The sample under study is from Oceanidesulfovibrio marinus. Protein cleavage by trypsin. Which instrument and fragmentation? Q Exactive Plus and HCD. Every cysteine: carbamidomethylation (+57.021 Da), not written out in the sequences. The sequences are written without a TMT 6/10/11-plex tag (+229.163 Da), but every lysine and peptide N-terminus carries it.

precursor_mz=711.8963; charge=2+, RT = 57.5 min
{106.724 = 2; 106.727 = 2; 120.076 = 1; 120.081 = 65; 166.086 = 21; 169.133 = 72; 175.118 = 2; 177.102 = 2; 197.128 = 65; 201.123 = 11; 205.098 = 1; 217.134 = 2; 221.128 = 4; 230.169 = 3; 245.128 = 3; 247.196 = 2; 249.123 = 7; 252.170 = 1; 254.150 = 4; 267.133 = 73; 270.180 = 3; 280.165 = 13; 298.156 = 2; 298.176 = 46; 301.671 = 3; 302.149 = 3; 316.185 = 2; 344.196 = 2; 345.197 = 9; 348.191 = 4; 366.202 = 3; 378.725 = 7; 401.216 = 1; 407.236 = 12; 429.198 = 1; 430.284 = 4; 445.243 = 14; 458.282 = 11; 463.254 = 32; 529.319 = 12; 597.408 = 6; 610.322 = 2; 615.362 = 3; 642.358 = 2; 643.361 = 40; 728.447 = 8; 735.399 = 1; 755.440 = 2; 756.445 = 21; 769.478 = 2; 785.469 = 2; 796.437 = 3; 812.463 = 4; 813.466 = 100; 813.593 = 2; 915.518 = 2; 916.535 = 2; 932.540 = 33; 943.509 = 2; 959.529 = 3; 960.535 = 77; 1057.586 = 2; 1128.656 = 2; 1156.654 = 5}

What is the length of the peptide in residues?
Residue count: 11.

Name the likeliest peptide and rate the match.
DLANLGFPVTF (prob. 99%)

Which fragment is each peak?
| m/z | ion |
|---|---|
| 120.08 | Imm-F |
| 166.09 | y1 |
| 169.13 | internal PV-CO |
| 177.10 | internal GF-CO |
| 197.13 | internal PV |
| 201.12 | internal VT |
| 205.10 | internal GF |
| 217.13 | internal FP-CO |
| 230.17 | whole tag |
| 245.13 | internal FP |
| 249.12 | y2-H2O |
| 267.13 | y2 |
| 280.17 | internal PVT-H2O |
| 298.18 | internal PVT |
| 302.15 | internal GFP |
| 344.20 | internal FPV |
| 345.20 | b1 |
| 348.19 | y3-H2O |
| 366.20 | y3 |
| 401.22 | internal GFPV |
| 430.28 | a2 |
| 445.24 | y4-H2O |
| 458.28 | b2 |
| 463.25 | y4 |
| 529.32 | b3 |
| 610.32 | y5 |
| 615.36 | a4 |
| 643.36 | b4 |
| 728.45 | a5 |
| 756.45 | b5 |
| 785.47 | a6 |
| 796.44 | b6-NH3 |
| 813.47 | b6 |
| 932.54 | a7 |
| 943.51 | b7-NH3 |
| 960.54 | b7 |
| 1057.59 | b8 |
| 1128.66 | a9 |
| 1156.65 | b9 |

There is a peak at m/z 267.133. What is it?
m/z 267.133 is y2: the last 2 residues (TF), charge 1+.

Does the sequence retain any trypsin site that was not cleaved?
It has none.

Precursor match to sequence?
The calculated m/z is 711.8952, so the error is +1.6 ppm.

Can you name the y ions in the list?
y1, y2, y3, y4 and y5.